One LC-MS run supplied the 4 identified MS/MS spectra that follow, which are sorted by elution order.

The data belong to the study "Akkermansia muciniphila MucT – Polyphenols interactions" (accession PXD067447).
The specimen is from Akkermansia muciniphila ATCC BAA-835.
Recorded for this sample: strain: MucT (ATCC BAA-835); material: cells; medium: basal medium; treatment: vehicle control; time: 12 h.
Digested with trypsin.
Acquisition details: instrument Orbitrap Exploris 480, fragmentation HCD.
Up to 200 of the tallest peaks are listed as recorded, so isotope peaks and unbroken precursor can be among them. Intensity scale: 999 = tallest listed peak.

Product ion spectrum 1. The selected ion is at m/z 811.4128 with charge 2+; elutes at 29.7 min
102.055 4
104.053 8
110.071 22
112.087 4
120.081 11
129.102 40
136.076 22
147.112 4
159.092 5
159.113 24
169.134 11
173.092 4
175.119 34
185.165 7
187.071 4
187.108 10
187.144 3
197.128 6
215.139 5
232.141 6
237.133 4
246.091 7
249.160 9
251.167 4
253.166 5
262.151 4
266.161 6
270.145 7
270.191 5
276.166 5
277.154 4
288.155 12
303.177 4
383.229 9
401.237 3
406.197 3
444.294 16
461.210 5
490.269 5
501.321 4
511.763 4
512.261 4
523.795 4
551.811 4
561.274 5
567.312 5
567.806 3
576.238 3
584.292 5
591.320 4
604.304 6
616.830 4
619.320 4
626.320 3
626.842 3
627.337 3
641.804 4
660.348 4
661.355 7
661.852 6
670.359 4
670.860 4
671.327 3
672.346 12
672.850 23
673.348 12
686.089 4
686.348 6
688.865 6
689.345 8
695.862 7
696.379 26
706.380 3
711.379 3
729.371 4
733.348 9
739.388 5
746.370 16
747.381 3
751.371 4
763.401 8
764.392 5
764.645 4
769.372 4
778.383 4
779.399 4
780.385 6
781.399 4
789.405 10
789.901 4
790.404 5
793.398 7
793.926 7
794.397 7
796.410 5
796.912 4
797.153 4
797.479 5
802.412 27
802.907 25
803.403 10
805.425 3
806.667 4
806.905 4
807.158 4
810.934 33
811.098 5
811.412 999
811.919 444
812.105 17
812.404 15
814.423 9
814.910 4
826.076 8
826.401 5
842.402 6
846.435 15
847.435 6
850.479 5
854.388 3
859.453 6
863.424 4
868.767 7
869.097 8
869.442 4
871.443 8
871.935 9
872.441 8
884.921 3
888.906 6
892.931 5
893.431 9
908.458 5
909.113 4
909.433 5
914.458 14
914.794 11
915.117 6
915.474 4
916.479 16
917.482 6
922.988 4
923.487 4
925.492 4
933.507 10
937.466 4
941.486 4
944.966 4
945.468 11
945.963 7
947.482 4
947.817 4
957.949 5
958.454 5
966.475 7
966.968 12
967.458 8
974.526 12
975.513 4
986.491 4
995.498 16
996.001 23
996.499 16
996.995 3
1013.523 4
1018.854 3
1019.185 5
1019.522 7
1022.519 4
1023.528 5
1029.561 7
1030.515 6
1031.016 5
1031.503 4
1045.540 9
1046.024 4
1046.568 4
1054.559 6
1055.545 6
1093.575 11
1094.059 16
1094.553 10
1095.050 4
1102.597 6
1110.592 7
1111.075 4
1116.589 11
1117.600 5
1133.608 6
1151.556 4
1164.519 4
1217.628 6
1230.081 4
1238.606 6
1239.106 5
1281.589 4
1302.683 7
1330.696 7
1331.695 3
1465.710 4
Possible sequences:
1. SGTGWSLGLGGGGFRGR (0.99)
Formula: C70H108N24O21
Cleavages seen: 11 of 16
Interpreted peaks: 112.087 R-NH3 immonium, 120.081 F immonium, 159.092 W immonium, 175.119 y1, 232.141 y2, 523.795 y11 2+, 567.312 y12 2+, 576.238 b6, 660.348 y13 2+, 671.327 b7-H2O, 688.865 y14 2+, 689.345 y7-NH3, 706.380 y7, 739.388 y15 2+, 746.370 y8-NH3, 763.401 y8, 802.412 prec-H2O 2+, 802.907 prec-H2O 2+ isotope, 803.403 prec-H2O 2+ 2nd isotope, 811.412 prec 2+, 811.919 prec 2+ isotope, 859.453 y9-NH3, 916.479 y10-NH3, 917.482 y10-NH3 isotope, 933.507 y10, 1029.561 y11-NH3, 1030.515 b12, 1116.589 y12-NH3, 1117.600 y12-NH3 isotope, 1133.608 y12, 1302.683 y13-NH3
Probably co-isolated: IVGATRTPEEYLKKLEAAGETR, charge 3, m/z 811.45; its peaks: 276.166 y2, 604.304 y6, 733.348 y7, 846.435 y8, 974.526 y9, 1054.559 b10, 1217.628 b11, 1330.696 b12

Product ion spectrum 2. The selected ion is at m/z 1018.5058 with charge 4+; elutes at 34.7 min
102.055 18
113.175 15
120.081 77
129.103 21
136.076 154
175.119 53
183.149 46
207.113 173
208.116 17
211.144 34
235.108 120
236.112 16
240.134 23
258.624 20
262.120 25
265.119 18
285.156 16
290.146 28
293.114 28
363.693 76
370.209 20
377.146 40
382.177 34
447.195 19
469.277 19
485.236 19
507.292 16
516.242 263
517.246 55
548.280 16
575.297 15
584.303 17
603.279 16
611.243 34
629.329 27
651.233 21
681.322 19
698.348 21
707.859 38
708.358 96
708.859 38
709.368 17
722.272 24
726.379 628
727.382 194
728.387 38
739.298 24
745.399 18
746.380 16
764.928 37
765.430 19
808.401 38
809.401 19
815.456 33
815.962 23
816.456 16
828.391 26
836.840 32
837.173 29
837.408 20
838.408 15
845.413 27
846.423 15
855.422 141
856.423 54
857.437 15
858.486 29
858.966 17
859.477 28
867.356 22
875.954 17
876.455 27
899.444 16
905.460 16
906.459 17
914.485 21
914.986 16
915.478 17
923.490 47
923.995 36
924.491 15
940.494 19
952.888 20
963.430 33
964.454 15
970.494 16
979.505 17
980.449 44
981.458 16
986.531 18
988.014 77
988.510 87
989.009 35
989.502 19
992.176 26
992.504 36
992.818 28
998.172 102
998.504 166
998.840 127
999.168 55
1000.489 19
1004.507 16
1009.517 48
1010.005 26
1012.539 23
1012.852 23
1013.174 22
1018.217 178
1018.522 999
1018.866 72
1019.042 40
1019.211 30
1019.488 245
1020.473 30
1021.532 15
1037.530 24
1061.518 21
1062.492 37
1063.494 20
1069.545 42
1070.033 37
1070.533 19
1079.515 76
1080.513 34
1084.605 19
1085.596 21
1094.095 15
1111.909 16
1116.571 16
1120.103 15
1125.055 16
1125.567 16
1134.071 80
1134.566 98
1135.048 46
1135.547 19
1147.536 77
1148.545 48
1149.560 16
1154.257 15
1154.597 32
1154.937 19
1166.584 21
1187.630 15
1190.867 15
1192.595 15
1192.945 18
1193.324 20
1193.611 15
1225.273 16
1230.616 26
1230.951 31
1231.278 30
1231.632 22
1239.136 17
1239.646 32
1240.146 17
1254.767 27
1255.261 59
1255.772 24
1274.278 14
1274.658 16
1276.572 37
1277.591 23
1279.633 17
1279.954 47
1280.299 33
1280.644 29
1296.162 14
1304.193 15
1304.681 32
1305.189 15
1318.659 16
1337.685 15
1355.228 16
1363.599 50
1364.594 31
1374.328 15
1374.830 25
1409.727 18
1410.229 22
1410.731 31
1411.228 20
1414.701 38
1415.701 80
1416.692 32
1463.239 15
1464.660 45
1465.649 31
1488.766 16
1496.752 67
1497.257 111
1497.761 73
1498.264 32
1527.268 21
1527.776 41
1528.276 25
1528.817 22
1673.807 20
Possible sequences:
1. AYFNDGAQLVPPHDKAVIKEVNSLTSEEYEPLPEDR (0.99)
Formula: C181H276N46O61
Cleavages seen: 19 of 35
Interpreted peaks: 102.055 E immonium, 120.081 F immonium, 136.076 Y immonium, 175.119 y1, 183.149 internal PL-CO, 207.113 a2, 208.116 a2 isotope, 211.144 internal PL, 235.108 b2, 236.112 b2 isotope, 258.624 y4 2+, 262.120 internal FN, 265.119 internal EY-CO, 290.146 y2, 293.114 internal EY, 363.693 y6 2+, 370.209 internal GAQL, 377.146 internal FND, 382.177 b3, 516.242 y4, 517.246 y4 isotope, 575.297 internal PPHDK, 611.243 b5, 629.329 y5, 722.272 b7-NH3, 726.379 y6, 727.382 y6 isotope, 728.387 y6 2nd isotope, 739.298 b7, 837.408 y7-H2O, 838.408 y7-H2O isotope, 855.422 y7, 856.423 y7 isotope, 867.356 b8, 963.430 b9-NH3, 980.449 b9, 981.458 b9 isotope, 998.172 y26 3+, 998.504 y26 3+ isotope, 998.840 y26 3+ 2nd isotope, 999.168 y26 3+ 3rd isotope, 1062.492 b10-NH3, 1063.494 b10-NH3 isotope, 1079.515 b10, 1080.513 b10 isotope, 1147.536 y9, 1148.545 y9 isotope, 1154.257 y31 3+, 1154.597 y31 3+ isotope, 1154.937 y31 3+ 2nd isotope, 1192.595 y32 3+, 1230.616 y33 3+, 1230.951 y33 3+ isotope, 1231.278 y33 3+ 2nd isotope, 1239.136 b23-NH3 2+, 1239.646 b23-NH3 2+ isotope, 1240.146 b23-NH3 2+ 2nd isotope, 1276.572 y10, 1279.633 y34 3+, 1304.193 b24 2+, 1363.599 y11, 1364.594 y11 isotope, 1464.660 y12, 1496.752 y26 2+, 1497.257 y26 2+ isotope, 1497.761 y26 2+ 2nd isotope, 1498.264 y26 2+ 3rd isotope, 1527.268 b28 2+, 1527.776 b28 2+ isotope, 1528.276 b28 2+ 2nd isotope

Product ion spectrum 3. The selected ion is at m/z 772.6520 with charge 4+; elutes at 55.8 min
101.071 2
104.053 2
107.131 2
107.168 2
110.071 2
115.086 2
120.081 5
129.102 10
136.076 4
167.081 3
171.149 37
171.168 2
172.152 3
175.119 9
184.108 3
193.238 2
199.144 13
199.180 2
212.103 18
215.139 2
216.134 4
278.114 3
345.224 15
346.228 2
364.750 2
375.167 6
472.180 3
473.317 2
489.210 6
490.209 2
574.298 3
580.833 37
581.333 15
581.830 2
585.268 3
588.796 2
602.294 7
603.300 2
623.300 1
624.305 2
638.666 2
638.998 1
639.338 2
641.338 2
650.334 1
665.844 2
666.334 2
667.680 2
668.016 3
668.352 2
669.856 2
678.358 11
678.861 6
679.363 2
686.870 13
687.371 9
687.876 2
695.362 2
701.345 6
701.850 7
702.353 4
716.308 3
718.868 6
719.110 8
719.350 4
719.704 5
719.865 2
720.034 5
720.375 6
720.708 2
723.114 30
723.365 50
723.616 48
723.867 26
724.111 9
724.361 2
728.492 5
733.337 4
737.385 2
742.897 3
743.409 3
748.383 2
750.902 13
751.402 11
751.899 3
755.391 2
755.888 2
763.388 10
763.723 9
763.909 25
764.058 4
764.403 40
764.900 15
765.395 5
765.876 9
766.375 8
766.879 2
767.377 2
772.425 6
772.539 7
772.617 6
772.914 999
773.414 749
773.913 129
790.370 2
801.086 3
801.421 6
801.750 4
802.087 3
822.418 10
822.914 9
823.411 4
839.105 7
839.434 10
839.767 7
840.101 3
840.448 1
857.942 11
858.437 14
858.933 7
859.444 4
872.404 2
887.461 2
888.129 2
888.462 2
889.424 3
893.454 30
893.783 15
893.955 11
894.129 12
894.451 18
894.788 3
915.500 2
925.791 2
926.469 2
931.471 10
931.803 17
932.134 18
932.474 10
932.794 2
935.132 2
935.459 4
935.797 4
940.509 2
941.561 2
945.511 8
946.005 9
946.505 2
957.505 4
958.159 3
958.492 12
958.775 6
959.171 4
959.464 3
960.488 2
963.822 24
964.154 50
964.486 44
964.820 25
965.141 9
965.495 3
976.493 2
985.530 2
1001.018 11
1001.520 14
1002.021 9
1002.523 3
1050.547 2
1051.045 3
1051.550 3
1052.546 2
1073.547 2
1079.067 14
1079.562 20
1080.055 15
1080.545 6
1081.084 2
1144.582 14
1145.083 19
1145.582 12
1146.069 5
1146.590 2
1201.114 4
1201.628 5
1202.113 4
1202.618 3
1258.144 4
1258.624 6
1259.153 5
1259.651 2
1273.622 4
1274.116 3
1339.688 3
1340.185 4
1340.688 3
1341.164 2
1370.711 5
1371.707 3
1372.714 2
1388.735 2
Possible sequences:
1. VVPNYNLMGVSKAALEACTRYLAYDLGR (0.99)
Formula: C137H219N37O40S2
Cleavages seen: 17 of 27
Interpreted peaks: 104.053 M immonium, 136.076 Y immonium, 171.149 a2, 172.152 a2 isotope, 175.119 y1, 199.144 b2, 345.224 y3, 346.228 y3 isotope, 375.167 internal PNY, 489.210 internal PNYN, 490.209 internal PNYN isotope, 602.294 internal PNYNL, 603.300 internal PNYNL isotope, 638.666 y17 3+, 638.998 y17 3+ isotope, 639.338 y17 3+ 2nd isotope, 665.844 y11 2+, 667.680 y18 3+, 668.016 y18 3+ isotope, 668.352 y18 3+ 2nd isotope, 678.358 b13-H2O 2+, 678.861 b13-H2O 2+ isotope, 679.363 b13-H2O 2+ 2nd isotope, 701.345 y12 2+, 701.850 y12 2+ isotope, 702.353 y12 2+ 2nd isotope, 719.704 y20 3+, 720.034 y20 3+ isotope, 720.375 y20 3+ 2nd isotope, 720.708 y20 3+ 3rd isotope, 723.114 y26 4+, 723.365 y26 4+ isotope, 723.616 y26 4+ 2nd isotope, 723.867 y26 4+ 3rd isotope, 733.337 internal PNYNLM, 763.388 y21 3+, 763.723 y21 3+ isotope, 764.058 y21 3+ 2nd isotope, 765.876 y13 2+, 766.375 y13 2+ isotope, 766.879 y13 2+ 2nd isotope, 767.377 y13 2+ 3rd isotope, 801.086 y22 3+, 801.421 y22 3+ isotope, 801.750 y22 3+ 2nd isotope, 802.087 y22 3+ 3rd isotope, 822.418 y14 2+, 822.914 y14 2+ isotope, 823.411 y14 2+ 2nd isotope, 839.105 y23 3+, 839.434 y23 3+ isotope, 839.767 y23 3+ 2nd isotope, 840.101 y23 3+ 3rd isotope, 857.942 y15 2+, 858.437 y15 2+ isotope, 858.933 y15 2+ 2nd isotope, 893.454 y16 2+, 893.955 y16 2+ isotope, 894.451 y16 2+ 2nd isotope, 931.471 b8, 932.474 b8 isotope, 957.505 y17 2+, 963.822 y26 3+, 964.154 y26 3+ isotope, 964.486 y26 3+ 2nd isotope, 964.820 y26 3+ 3rd isotope, 1001.018 y18 2+, 1001.520 y18 2+ isotope, 1002.021 y18 2+ 2nd isotope, 1002.523 y18 2+ 3rd isotope, 1050.547 y19 2+, 1051.045 b20-NH3 2+, 1051.550 b20-NH3 2+ isotope, 1079.067 y20 2+, 1079.562 y20 2+ isotope, 1080.055 y20 2+ 2nd isotope, 1144.582 y21 2+, 1145.083 y21 2+ isotope, 1145.582 y21 2+ 2nd isotope, 1201.114 y22 2+, 1258.144 y23 2+, 1339.688 y24 2+, 1340.185 y24 2+ isotope, 1340.688 y24 2+ 2nd isotope

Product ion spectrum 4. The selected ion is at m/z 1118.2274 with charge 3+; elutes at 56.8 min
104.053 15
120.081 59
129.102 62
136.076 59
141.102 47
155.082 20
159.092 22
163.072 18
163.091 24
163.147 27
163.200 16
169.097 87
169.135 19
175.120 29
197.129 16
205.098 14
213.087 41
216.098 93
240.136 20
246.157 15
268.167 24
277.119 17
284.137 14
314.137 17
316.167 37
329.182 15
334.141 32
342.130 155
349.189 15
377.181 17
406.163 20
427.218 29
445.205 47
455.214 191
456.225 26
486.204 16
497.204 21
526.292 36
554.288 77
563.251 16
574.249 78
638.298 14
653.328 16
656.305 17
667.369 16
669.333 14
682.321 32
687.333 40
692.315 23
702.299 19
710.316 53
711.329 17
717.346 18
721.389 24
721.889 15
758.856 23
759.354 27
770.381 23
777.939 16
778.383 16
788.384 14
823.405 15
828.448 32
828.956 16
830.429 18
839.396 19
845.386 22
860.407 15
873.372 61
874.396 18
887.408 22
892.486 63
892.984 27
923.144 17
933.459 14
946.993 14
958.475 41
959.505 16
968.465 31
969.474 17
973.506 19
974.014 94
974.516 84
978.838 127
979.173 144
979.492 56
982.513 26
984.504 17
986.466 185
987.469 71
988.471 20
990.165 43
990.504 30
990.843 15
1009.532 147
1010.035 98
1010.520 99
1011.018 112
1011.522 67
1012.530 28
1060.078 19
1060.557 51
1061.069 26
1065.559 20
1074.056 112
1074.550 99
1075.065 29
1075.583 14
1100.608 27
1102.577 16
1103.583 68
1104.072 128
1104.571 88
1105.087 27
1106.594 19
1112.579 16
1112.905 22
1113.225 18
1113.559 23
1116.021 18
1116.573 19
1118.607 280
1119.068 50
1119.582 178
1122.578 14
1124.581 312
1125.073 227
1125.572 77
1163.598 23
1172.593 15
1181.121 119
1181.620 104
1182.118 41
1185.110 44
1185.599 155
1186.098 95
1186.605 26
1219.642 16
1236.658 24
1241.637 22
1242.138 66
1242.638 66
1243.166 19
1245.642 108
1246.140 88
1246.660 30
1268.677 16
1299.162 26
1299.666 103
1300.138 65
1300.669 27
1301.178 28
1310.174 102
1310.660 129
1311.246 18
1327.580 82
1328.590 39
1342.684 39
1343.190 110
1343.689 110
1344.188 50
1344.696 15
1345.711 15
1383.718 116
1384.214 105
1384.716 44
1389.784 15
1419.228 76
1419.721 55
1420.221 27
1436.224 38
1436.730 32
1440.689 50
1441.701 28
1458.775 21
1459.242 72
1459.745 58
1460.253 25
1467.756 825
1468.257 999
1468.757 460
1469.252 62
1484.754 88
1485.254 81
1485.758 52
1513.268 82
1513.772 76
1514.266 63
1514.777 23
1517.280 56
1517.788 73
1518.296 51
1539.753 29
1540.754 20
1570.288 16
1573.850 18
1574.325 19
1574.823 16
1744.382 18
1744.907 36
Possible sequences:
1. TNIGPWSDLYSVGATFYALLTGNPPDRAEAR (0.90)
Formula: C151H226N40O47
Cleavages seen: 10 of 30
Interpreted peaks: 120.081 F immonium, 136.076 Y immonium, 159.092 W immonium, 175.120 y1, 216.098 b2, 246.157 y2, 329.182 b3, 669.333 b6, 973.506 y18-NH3 2+, 1010.520 y19 2+, 1011.018 y19 2+ isotope, 1011.522 y19 2+ 2nd isotope, 1103.583 y21 2+, 1185.110 y22 2+, 1241.637 y23 2+, 1299.162 y24 2+, 1342.684 y25 2+, 1343.190 y25 2+ isotope, 1343.689 y25 2+ 2nd isotope, 1344.188 y25 2+ 3rd isotope